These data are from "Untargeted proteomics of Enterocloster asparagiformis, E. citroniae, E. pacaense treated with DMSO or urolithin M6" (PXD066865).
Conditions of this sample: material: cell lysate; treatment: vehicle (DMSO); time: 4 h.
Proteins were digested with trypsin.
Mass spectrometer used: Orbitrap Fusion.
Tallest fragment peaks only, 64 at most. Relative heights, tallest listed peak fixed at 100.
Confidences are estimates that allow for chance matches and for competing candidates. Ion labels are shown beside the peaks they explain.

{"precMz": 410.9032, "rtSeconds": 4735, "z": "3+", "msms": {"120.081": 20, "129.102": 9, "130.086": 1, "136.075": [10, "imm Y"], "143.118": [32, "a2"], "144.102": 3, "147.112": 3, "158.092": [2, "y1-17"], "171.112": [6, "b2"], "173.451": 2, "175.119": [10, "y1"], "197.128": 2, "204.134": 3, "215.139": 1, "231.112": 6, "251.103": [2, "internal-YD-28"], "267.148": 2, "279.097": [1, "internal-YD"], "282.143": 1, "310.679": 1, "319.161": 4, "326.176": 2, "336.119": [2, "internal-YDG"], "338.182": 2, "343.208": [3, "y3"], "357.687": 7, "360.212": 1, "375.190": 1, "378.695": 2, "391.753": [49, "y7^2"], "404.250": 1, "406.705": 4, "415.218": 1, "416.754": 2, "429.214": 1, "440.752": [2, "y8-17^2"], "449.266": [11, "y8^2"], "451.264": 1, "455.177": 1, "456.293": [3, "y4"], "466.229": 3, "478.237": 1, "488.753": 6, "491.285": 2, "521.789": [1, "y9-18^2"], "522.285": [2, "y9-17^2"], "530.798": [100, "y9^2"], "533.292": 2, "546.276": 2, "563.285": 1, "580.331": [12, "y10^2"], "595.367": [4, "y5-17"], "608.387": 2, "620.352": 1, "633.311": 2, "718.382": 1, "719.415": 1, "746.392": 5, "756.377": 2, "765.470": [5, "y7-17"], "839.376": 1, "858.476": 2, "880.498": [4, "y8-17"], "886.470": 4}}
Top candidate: AVYDGIRLPAR [confident]
Elemental formula: C55H91N17O15; Monoisotopic mass: 1229.6881 Da; Matched intensity: 68%; Cleavages seen: 7 of 10; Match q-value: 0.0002; Organism: [Clostridium] asparagiforme; Neutral mass: 1229.688 Da